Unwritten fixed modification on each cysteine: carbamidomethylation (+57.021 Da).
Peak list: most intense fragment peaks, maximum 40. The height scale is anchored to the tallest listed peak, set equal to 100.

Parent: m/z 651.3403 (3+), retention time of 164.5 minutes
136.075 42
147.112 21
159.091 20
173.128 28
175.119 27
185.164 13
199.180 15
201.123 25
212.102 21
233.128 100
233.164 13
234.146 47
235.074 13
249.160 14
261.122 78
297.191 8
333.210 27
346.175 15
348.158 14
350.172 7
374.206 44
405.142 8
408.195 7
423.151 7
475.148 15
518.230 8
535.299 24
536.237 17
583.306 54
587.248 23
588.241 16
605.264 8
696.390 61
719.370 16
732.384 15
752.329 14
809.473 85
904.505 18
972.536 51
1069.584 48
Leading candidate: TSSM(+15.99)IFSIPYIISYVSK - confident, 99%
Modified residues: oxidation on M4
Molecular formula: C91H142N18O27S
Bonds covered: 10 of 16
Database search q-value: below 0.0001
Order not shown by the fragments: T1-M4, F6-I8, S13-Y14
Annotated peaks: 233.128 int(PY-CO) | 809.473 y7 | 261.122 int(PY) | 696.390 y6 | 583.306 y5 | 972.536 y8 | 1069.584 y9 | 234.146 y2 | 374.206 int(IPY) | 136.075 Imm-Y | 173.128 int(SI-CO) | 333.210 y3 | 201.123 int(SI) | 535.299 y9 2+ | 147.112 y1 | 536.237 b5 | 348.158 int(SM(+15.99)I) | 752.329 b7-H2O | 235.074 int(SM(+15.99)) | 518.230 b5-H2O | 405.142 b4-H2O | 350.172 int(SYV) | 408.195 int(M(+15.99)IF) | 423.151 b4

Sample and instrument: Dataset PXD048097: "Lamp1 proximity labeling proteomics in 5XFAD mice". Species: Mus musculus. Recorded for this sample: treatment: proximity labeling with Lamp1 bait. The proteins were cleaved with trypsin. Note that the data were acquired on Q Exactive with HCD fragmentation.